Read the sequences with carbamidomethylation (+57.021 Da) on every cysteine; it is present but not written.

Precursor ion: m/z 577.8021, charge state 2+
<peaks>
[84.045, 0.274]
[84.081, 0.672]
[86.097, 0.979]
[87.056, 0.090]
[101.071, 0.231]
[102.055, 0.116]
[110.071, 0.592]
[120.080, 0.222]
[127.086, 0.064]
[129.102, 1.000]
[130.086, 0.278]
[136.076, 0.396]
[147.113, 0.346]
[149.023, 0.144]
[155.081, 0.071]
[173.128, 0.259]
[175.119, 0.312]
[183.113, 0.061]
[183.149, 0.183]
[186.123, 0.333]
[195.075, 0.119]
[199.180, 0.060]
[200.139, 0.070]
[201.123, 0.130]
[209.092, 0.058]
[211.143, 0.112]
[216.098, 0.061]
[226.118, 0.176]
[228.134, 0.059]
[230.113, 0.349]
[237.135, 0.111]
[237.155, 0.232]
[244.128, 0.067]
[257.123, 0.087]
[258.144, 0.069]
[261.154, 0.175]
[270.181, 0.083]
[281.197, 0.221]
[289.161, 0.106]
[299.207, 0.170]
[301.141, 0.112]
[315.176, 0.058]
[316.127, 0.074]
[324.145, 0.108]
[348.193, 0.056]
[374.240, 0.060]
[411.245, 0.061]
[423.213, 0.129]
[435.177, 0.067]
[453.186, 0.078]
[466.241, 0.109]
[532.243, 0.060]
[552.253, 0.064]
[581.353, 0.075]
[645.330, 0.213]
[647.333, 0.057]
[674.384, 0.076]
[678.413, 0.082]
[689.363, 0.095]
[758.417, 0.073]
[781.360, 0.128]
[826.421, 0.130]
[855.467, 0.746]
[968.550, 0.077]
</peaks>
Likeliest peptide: TQVHWEINK (0.99)
Mods: none
Chemical formula: C52H79N15O15
Precursor mass error: +1.4 ppm
Intensity explained: 51%
Taxon: Schistosoma mansoni
Observed mass: 1153.590 Da
Order taken from the database: T1-Q2, W5-E6
Peak identities:
imm(E-H2O): 84.045
imm(K-NH3): 84.081
imm(L/I): 86.097
imm(N): 87.056
imm(Q): 101.071
imm(E): 102.055
imm(H): 110.071
y(1)-H2O: 129.102
y(1)-NH3: 130.086
y(1): 147.113
b(2): 230.113
y(2)-NH3: 244.128
y(2): 261.154
y(3): 374.240
internal VHW: 423.213
internal HWE-H2O: 435.177
internal HWE: 453.186
b(4): 466.241
internal VHWE: 552.253
y(5): 689.363
b(6): 781.360
y(6): 826.421
Likely interfering peptide: GKLPIINENR/2 at m/z 577.34, with y(1) 175.119, b(2) 186.123, y(2) 289.161, b(3) 299.207, y(4) 532.243, y(5) 645.330, y(6) 758.417, y(7) 855.467, y(8) 968.550

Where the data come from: Material from Schistosoma mansoni was analysed. Conditions of this sample: material: male head; time: adult, 45 days after mouse infection; sex: male. enzyme=trypsin.